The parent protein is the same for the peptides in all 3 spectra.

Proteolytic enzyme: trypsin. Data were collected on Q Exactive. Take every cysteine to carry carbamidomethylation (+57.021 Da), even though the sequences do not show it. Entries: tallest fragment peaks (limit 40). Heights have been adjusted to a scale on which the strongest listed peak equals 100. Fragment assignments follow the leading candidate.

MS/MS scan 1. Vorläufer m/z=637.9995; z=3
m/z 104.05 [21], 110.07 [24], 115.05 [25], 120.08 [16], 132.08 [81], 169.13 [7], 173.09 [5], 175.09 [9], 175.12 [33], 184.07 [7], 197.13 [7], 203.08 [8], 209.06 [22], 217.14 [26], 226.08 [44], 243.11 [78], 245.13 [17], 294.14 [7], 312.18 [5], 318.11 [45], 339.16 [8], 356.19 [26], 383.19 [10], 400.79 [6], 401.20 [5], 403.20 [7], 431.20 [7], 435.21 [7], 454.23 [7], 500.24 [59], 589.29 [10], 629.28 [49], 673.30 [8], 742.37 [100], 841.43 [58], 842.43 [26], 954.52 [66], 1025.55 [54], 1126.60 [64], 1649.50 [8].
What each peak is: {"175.12": "y_1 +R", "312.18": "y_2 +H", "500.24": "y_4 +GM", "629.28": "y_5 +E", "742.37": "y_6 +I", "841.43": "y_7 +V", "954.52": "y_8 +L", "1025.55": "y_9 +A", "1126.60": "y_10 +T", "243.11": "b_2 +NQ", "356.19": "b_3 +I", "673.30": "b_6 +MAD", "226.08": "b_2-NH3", "339.16": "b_3-NH3", "173.09": "int. TA", "175.09": "int. MA-CO", "203.08": "int. MA", "217.14": "int. IM-CO", "245.13": "int. IM", "318.11": "int. MAD", "401.20": "int. ADIT", "431.20": "int. IMAD", "104.05": "M immonium", "110.07": "H immonium"}
Peptide call: NQIMADITALVIEGMHR (confidence 0.99)

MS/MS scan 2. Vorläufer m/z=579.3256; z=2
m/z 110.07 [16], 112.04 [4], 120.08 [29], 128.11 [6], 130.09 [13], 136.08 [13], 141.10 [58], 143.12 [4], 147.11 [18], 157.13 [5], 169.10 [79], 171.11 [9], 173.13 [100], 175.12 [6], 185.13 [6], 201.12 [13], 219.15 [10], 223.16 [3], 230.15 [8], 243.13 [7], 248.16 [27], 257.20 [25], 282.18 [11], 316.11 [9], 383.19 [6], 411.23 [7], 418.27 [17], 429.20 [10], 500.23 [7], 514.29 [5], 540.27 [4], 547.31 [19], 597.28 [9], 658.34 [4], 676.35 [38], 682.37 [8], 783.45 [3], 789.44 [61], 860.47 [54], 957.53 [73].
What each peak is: {"147.11": "y_1 +K", "248.16": "y_2 +T", "418.27": "y_4 +GI", "547.31": "y_5 +E", "676.35": "y_6 +E", "789.44": "y_7 +I", "860.47": "y_8 +A", "957.53": "y_9 +P", "201.12": "b_2 +SI", "130.09": "y_1-NH3", "230.15": "y_2-H2O", "658.34": "y_6-H2O", "173.13": "a_2", "141.10": "int. PA-CO", "143.12": "int. GI-CO", "157.13": "int. AI-CO", "169.10": "int. PA", "171.11": "int. GI", "185.13": "int. AI", "243.13": "int. IE", "282.18": "int. IPA", "316.11": "int. EEG", "411.23": "int. PAIE", "429.20": "int. IEEG", "540.27": "int. PAIEE"}
Peptide call: SIPAIEEGITK (confidence 0.99)

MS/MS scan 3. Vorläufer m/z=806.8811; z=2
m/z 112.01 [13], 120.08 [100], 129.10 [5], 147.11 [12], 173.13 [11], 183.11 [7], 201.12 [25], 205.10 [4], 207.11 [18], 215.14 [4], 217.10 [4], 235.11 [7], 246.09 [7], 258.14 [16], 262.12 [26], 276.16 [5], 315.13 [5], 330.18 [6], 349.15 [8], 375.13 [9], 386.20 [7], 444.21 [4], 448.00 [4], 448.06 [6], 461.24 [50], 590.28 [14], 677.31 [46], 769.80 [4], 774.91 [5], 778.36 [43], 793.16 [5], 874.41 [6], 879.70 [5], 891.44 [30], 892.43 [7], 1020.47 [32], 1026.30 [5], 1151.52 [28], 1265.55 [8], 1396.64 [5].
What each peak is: {"147.11": "y_1 +K", "276.16": "y_2 +E", "461.24": "y_4 +GQ", "590.28": "y_5 +E", "677.31": "y_6 +S", "778.36": "y_7 +T", "891.44": "y_8 +L", "1020.47": "y_9 +E", "1151.52": "y_10 +M", "1265.55": "y_11 +N", "201.12": "b_2 +IS", "129.10": "y_1-H2O", "258.14": "y_2-H2O", "386.20": "y_3-H2O", "444.21": "y_4-NH3", "874.41": "y_8-NH3", "183.11": "b_2-H2O", "330.18": "b_3-H2O", "173.13": "a_2", "207.11": "int. SF-CO", "215.14": "int. LT", "217.10": "int. SF-H2O", "235.11": "int. SF", "246.09": "int. NM", "262.12": "int. FN", "315.13": "int. EGQ", "349.15": "int. SFN", "375.13": "int. NME", "120.08": "F immonium"}
Peptide call: ISFNMELTSEGQEK (confidence 0.99)

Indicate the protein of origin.
Late competence development protein ComFB (TPE_2529, S6A514, Treponema pedis).

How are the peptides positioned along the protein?
NQIMADITALVIEGMHR (66-82), SIPAIEEGITK (163-173), ISFNMELTSEGQEK (191-204).

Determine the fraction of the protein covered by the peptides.
Covered: 42 of 228 residues = 18%.